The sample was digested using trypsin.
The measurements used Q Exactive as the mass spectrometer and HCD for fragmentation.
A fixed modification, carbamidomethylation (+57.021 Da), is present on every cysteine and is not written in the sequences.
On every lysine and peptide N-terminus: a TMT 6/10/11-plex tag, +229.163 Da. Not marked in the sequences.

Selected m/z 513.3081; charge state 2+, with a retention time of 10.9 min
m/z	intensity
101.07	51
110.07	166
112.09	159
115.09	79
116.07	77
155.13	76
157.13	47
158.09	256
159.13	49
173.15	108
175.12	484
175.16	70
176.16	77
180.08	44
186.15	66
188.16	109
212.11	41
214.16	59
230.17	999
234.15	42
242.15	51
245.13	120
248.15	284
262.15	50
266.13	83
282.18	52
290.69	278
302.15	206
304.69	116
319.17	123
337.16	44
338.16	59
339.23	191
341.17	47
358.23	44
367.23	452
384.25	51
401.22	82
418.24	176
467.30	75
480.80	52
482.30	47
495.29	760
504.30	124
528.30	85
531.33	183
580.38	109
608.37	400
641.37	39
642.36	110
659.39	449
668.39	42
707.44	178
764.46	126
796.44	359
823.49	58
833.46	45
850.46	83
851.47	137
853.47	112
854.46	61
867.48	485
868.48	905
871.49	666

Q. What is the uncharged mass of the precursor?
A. 1024.602 Da, which is the difference m/z − 1.00728 multiplied by 2.

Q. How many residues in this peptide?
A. It contains 7 residues.

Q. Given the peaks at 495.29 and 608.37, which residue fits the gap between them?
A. They sit 113.08 apart, and that matches leucine or isoleucine (L/I) (residue mass 113.08).

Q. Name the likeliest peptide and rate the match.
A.
1. HQIVGSR 0.99

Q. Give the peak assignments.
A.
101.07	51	immonium Q
110.07	166	immonium H
112.09	159	immonium R-NH3
115.09	79	unknown
116.07	77	unknown
155.13	76	unknown
157.13	47	unknown
158.09	256	y1-NH3
159.13	49	unknown
173.15	108	unknown
175.12	484	y1
175.16	70	unknown
176.16	77	unknown
180.08	44	unknown
186.15	66	unknown
188.16	109	unknown
212.11	41	unknown
214.16	59	internal-QI-CO
230.17	999	whole tag
234.15	42	unknown
242.15	51	internal-QI
245.13	120	y2-NH3
248.15	284	unknown
262.15	50	y2
266.13	83	unknown
282.18	52	unknown
290.69	278	unknown
302.15	206	y3-NH3
304.69	116	unknown
319.17	123	y3
337.16	44	unknown
338.16	59	unknown
339.23	191	a1
341.17	47	unknown
358.23	44	unknown
367.23	452	b1
384.25	51	unknown
401.22	82	y4-NH3
418.24	176	y4
467.30	75	unknown
480.80	52	unknown
482.30	47	unknown
495.29	760	b2
504.30	124	precursor-H2O²⁺
528.30	85	unknown
531.33	183	y5
580.38	109	a3
608.37	400	b3
641.37	39	y6-H2O
642.36	110	y6-NH3
659.39	449	y6
668.39	42	unknown
707.44	178	b4
764.46	126	b5
796.44	359	unknown
823.49	58	unknown
833.46	45	unknown
850.46	83	unknown
851.47	137	unknown
853.47	112	unknown
854.46	61	unknown
867.48	485	unknown
868.48	905	unknown
871.49	666	unknown

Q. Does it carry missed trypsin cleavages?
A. None present.

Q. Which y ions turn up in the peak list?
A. y1, y2, y3, y4, y5 and y6.